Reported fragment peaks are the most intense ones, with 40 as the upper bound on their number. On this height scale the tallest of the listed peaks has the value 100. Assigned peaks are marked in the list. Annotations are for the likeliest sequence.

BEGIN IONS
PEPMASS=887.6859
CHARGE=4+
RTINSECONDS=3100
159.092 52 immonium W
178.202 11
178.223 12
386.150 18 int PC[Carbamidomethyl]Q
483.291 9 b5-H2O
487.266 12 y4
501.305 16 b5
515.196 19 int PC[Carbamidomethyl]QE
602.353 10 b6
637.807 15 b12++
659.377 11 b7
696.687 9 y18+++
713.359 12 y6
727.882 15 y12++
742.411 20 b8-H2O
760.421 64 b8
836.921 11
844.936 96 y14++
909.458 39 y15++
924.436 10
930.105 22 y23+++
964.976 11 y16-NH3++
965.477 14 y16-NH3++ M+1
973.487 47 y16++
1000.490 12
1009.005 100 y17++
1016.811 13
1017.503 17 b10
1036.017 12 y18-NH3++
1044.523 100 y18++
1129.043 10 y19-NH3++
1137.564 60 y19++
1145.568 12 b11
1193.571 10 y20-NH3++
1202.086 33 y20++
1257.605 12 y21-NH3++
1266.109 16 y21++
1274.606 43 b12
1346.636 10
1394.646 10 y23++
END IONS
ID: KATTVTGTPC[Carbamidomethyl]QEWAAQEPHSHRIFTPETNPR
Estimated confidence: 99%
Mods: carbamidomethylation on C10; Bond coverage: 15 of 30; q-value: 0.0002; Protein: Plasminogen (PLG, P12545); Precursor neutral mass: 3546.714 Da; Order not shown by the fragments: K1-V5, P9-C10, P18-H19, S20-T25, P26-E27, T28-R31

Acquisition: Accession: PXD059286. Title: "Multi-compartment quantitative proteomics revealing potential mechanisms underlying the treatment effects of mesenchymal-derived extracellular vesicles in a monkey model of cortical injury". The biological material was derived from Macaca mulatta. High Select depletion of abundant plasma proteins, detergent-cocktail extraction, precipitation and on-pellet trypsin digestion (SEPOD); nano-LC on 65 cm CSH C18 column, 180 min gradient, Orbitrap Fusion Lumos DDA, 240k MS1, HCD MS2 in Orbitrap. The sample: material: depleted plasma; health: cortical injury of primary motor cortex; time: 14 days after injury (before second infusion). The proteins were cleaved with trypsin. MS2 spectra: HCD, acquired on Orbitrap Fusion Lumos.